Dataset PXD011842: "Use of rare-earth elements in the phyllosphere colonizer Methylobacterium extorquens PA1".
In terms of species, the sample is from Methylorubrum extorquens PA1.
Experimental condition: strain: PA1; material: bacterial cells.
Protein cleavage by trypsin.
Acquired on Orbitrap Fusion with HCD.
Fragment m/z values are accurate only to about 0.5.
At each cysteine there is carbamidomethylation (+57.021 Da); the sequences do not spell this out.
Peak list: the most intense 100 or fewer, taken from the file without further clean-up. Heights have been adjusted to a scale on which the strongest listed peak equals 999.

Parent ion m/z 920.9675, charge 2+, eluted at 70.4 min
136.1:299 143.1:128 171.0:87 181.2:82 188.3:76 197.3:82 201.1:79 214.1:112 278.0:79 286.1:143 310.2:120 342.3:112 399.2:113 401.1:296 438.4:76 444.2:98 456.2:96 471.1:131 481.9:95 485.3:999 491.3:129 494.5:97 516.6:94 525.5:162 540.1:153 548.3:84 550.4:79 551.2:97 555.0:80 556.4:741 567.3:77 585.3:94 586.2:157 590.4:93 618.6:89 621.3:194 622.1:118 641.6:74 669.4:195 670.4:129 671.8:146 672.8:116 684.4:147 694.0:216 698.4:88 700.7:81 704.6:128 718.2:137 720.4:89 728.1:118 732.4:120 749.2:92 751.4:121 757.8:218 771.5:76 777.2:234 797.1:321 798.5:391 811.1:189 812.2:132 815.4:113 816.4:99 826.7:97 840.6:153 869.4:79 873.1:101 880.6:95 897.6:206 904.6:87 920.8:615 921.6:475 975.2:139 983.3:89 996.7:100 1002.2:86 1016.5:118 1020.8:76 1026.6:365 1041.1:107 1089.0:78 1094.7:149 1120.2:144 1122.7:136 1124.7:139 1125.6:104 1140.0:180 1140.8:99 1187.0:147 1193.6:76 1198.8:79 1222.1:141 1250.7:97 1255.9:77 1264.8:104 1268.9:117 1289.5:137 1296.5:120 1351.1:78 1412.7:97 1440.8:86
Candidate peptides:
1) VADDATEIEVEIAPNVR 99%
PTMs: none | Precursor mass error: -0.5 ppm | Bonds covered: 9 of 16 | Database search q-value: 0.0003 | From protein: Sec translocon accessory complex subunit YajC (yajC, A0A1S1PBT6) | Location: 73-89 | Taxon: Methylorubrum extorquens | Observed mass: 1839.920 Da
Fragment assignments: 485.3 y4, 556.4 y5, 669.4 y6, 798.5 y7, 897.6 y8, 1026.6 y9, 1440.8 y13, 171.0 b2, 286.1 b3, 401.1 b4, 815.4 b8, 1250.7 y11-H2O, 684.4 b7-H2O, 143.1 a2, 444.2 a5